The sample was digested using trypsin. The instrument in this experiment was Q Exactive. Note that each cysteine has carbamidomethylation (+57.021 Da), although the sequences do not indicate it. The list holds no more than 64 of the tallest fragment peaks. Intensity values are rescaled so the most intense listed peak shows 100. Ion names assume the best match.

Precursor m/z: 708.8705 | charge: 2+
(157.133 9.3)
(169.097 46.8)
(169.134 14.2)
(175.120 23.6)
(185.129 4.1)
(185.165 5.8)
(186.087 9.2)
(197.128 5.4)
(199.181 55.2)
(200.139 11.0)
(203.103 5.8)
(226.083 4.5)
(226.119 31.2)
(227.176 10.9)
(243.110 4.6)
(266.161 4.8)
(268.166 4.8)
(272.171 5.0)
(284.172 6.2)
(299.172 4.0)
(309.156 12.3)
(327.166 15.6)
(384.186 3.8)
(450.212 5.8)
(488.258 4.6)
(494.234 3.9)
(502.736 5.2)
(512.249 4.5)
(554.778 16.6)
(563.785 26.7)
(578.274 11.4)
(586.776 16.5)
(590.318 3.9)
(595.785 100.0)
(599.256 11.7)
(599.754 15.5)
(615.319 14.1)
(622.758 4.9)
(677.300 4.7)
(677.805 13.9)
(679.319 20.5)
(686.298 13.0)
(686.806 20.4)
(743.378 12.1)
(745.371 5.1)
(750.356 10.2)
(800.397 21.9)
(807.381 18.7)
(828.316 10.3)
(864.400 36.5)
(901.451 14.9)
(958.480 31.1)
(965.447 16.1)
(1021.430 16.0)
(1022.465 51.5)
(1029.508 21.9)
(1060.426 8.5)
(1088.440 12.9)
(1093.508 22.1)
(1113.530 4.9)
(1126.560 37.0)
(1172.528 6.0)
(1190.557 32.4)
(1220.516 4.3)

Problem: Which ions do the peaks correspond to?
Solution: int(PA) = 169.097 | y1 = 175.120 | int(GGA) = 186.087 | a2 = 199.181 | int(PAG) = 226.119 | b2 = 227.176 | int(PAGT) = 327.166 | int(PAGTG) = 384.186 | y3 = 450.212 | y10-H2O^2 = 502.736 | y12-CH4SO^2 = 563.785 | y4 = 578.274 | y12-H2O^2 = 586.776 | y12^2 = 595.785 | y5-CH4SO = 615.319 | y5 = 679.319 | y7-CH4SO = 743.378 | y6 = 750.356 | y8-CH4SO = 800.397 | y7 = 807.381 | y8 = 864.400 | y9-CH4SO = 901.451 | y9 = 965.447 | y10 = 1022.465 | y11-CH4SO = 1029.508 | y11 = 1093.508 | y12-CH4SO = 1126.560 | y12 = 1190.557

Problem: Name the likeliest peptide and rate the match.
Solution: LIPAGTGGATQQM[Oxidation]R [confident]